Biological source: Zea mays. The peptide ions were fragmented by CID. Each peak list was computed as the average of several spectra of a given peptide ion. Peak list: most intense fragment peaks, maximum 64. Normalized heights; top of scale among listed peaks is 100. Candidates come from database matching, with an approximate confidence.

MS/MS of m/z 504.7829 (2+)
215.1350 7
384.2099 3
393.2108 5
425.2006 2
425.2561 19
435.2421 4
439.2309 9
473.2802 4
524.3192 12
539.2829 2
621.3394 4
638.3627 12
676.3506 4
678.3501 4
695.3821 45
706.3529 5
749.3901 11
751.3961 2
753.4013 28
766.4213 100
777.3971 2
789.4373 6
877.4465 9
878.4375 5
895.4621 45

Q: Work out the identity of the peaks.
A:
* 215.1350 = a2
* 425.2561 = y3
* 439.2309 = y8-H2O++
* 524.3192 = y4
* 621.3394 = y5-NH3
* 638.3627 = y5
* 695.3821 = y6
* 749.3901 = y7-NH3
* 766.4213 = y7
* 877.4465 = y8-H2O
* 878.4375 = y8-NH3
* 895.4621 = y8

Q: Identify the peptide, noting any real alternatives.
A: IEAGNVLHR (99%)

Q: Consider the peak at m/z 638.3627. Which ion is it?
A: The identity of the m/z 638.3627 peak is y5: the last 5 residues (NVLHR), charge 1+.

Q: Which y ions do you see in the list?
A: y3, y4, y5, y6, y7 and y8.